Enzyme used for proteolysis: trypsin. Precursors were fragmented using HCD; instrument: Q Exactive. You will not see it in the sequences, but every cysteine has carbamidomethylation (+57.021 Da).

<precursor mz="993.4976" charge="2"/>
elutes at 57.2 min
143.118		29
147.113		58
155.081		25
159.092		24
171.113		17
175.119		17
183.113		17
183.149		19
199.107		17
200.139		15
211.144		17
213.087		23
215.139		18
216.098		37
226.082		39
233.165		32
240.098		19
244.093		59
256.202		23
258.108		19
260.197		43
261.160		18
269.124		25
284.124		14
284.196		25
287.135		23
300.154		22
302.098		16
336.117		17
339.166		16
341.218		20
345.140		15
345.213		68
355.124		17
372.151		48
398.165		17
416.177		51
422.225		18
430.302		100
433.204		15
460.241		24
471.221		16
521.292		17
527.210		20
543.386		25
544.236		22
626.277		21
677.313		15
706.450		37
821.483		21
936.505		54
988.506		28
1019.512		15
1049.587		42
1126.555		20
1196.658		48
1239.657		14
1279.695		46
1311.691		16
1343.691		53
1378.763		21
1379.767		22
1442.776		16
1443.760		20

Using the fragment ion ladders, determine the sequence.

Neutral mass 1984.981 Da (precursor m/z 993.4976, 2+).

y ions: C-terminus first, starting mass water plus a proton (19.018):
y1 147.113: +128.095 = K
y2 260.197: +113.084 = L/I
y4 430.302: +170.105 = a mass that would fit A + V, or G + L/I
y5 543.386: +113.084 = L/I
y6 706.450: +163.064 = Y
y7 821.483: +115.033 = D
y8 936.505: +115.022 = D
y9 1049.587: +113.082 = L/I
y10 1196.658: +147.071 = F
y11 1343.691: +147.033 = M(+15.99)
Remainder from the last y ion to MH+: 642.30 = an unassigned stretch

b series, reading in from the N-terminus, initial value a proton (1.007):
b 287.135: +286.128 = an unassigned stretch
b 416.177: +129.042 = E
b 544.236: +128.059 = Q

Given the precursor mass, the b ion at 544.236 and the y ion at 1343.691 break bonds that are 99.07 apart: V

What the steps support is [gap 286.128]EQVM(ox)FLDDYL[gap 170.105]LK; they leave the rest open. Leu and Ile weigh the same, so both are written L.

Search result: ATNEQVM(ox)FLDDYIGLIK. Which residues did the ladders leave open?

The gap of 286.128 is ATN, calculated 286.128.
The gap of 170.105 is GL, calculated 170.106.
Total: 1984.982 Da calculated, 1984.981 Da from the precursor.

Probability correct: 99%
Fragment matches:
147.113	y1
260.197	y2
430.302	y4
543.386	y5
706.450	y6
821.483	y7
936.505	y8
1049.587	y9
1196.658	y10
1343.691	y11
287.135	b3
416.177	b4
544.236	b5
460.241	y8-17^2
1279.695	y11-64
1378.763	y12-64
155.081	b2-18
269.124	b3-18
398.165	b4-18
527.210	b5-17
626.277	b6-17
143.118	internal IG-28
171.113	internal IG
216.098	internal TN
226.082	internal NE-18
233.165	internal FL-28
240.098	internal EQ-18
244.093	internal NE
258.108	internal EQ
261.160	internal FL
284.196	internal IGL
345.140	internal TNE
372.151	internal NEQ
471.221	internal NEQV
1379.767	y12-64 13C